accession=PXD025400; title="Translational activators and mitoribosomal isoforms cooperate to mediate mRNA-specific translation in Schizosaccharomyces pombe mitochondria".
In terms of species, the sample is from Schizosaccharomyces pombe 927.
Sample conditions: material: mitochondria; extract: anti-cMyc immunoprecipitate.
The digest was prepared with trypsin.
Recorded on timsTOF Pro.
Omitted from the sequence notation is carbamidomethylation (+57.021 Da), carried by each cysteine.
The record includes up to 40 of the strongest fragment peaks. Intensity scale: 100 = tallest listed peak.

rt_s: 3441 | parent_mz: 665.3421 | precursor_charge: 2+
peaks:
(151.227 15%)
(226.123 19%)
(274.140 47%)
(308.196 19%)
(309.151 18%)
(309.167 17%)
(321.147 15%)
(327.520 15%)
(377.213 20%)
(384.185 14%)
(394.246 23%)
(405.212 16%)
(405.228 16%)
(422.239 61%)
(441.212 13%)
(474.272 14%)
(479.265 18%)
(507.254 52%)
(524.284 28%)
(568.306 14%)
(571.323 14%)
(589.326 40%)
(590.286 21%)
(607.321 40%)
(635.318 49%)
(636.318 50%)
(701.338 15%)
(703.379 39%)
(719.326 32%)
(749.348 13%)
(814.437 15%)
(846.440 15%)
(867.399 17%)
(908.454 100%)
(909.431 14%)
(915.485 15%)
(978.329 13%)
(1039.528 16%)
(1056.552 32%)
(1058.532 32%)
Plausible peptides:
1. NPPIPPSPQQPSA 90%
Molecular formula: C59H92N16O19
Calculated monoisotopic mass: 1328.6725 Da
Mass error: -2.1 ppm
Share of listed intensity explained: 48%
Cleavages seen: 4 of 12
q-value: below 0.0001
Protein: Mitochondrial inner membrane m-AAA protease component yta12 (yta12, Q9HGM3)
Order not shown by the fragments: N1-P3, P5-S7, P8-Q10, P11-A13
Peak assignments: 274.140 is y3, 908.454 is y9, 309.151 is b3, 422.239 is b4, 703.379 is b7, 1056.552 is b10, 384.185 is y4-18, 405.212 is b4-17, 1039.528 is b10-17, 394.246 is a4, 308.196 is int PPI, 441.212 is int SPQQ, 507.254 is int PPSPQ, 635.318 is int PPSPQQ